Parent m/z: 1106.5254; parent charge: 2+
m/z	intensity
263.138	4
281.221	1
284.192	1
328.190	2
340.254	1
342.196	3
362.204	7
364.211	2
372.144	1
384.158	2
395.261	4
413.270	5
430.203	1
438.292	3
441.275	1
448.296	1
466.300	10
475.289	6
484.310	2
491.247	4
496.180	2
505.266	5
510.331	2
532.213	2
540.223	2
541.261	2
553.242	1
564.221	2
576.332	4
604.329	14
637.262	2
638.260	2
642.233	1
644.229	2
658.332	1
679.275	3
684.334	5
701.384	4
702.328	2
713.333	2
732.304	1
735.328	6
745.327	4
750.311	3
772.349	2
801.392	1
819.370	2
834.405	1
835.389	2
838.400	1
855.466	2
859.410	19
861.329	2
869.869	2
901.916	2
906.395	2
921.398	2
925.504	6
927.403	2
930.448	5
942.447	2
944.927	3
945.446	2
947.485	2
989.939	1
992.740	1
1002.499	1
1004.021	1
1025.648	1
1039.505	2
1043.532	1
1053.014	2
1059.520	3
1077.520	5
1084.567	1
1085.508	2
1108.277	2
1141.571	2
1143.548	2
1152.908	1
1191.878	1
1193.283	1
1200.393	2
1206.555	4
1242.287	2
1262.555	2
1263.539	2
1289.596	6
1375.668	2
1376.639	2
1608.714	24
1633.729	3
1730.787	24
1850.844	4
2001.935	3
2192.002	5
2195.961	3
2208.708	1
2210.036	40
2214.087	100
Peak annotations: 859.410 y_7, 930.448 y_8 +A, 1077.520 y_9 +F, 1206.555 y_10 +E, 1608.714 y_14, 1850.844 y_16 +IE, 263.138 b_2 +VY, 362.204 b_3 +V, 475.289 b_4 +I, 604.329 b_5 +E, 701.384 b_6 +P, 745.327 y_6-NH3, 1059.520 y_9-H2O, 505.266 int(YVIE), 679.275 int(PSSMEF)
Proposed peptide: VYVIEPSSMEFAPC(cam)QVEAR [firm, 99%]
PTMs: carbamidomethylation on C14
Monoisotopic mass: 2211.0340 Da
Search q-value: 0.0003
Protein's organism: Mus musculus
Observed mass: 2211.036 Da
Residues whose order the peaks leave open: V1-Y2, S7-M9, P13-R19

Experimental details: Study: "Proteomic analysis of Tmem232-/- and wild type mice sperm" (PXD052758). organism=Mus musculus. Conditions of this sample: material: sperm from caudal epididymis; time: 8 weeks old; multiplexed genotypes: Tmem232 knockout and wild type. Proteolytic enzyme: trypsin. MS/MS acquired on timsTOF Pro. These are deconvoluted peaks, so an ion of higher charge, the precursor included, can appear at its 1+ m/z.